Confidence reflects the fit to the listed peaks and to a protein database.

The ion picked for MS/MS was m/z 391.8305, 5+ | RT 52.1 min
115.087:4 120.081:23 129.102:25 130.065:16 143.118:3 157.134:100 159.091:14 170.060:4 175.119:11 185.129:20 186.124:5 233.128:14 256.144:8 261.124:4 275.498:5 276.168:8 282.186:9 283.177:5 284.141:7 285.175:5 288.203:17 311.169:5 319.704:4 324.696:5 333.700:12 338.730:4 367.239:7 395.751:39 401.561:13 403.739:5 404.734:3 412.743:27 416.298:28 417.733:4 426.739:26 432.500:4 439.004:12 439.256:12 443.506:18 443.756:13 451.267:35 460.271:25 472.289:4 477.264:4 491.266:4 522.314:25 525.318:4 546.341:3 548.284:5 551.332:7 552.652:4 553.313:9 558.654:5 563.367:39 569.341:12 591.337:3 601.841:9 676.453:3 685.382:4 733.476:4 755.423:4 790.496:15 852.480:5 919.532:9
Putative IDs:
1. AIPGKKGTPWEGGLFKLR (99%)
Molecular formula: C92H147N25O22 | Calculated monoisotopic mass: 1954.1153 Da | Error: +0.4 ppm | Matched intensity: 59% | Bonds covered: 12 of 17 | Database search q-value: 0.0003 | Order taken from the database: A1-I2, G4-T8
What each peak is:
* 120.081 = imm. F
* 157.134 = a2
* 159.091 = imm. W
* 175.119 = y1
* 185.129 = b2
* 186.124 = GK internal
* 256.144 = PW-CO internal
* 283.177 = PGK internal
* 284.141 = PW internal
* 288.203 = y2
* 338.730 = y5++
* 367.239 = y6++
* 395.751 = y7++
* 401.561 = y10+++
* 416.298 = y3
* 451.267 = y8-H2O++
* 460.271 = y8++
* 546.341 = y4-NH3
* 553.313 = y9++
* 558.654 = y15+++
* 563.367 = y4
* 569.341 = PGKKGT internal
* 601.841 = y10++
* 676.453 = y5
* 733.476 = y6
* 790.496 = y7
* 919.532 = y8

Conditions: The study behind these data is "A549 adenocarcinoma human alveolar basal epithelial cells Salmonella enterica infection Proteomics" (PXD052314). Species in the dataset: Escherichia coli and Homo sapiens. Conditions of this sample: strain: A549; material: cells. These are peptides measured without any protease digest. Instrument and fragmentation method: Orbitrap Exploris 480, HCD.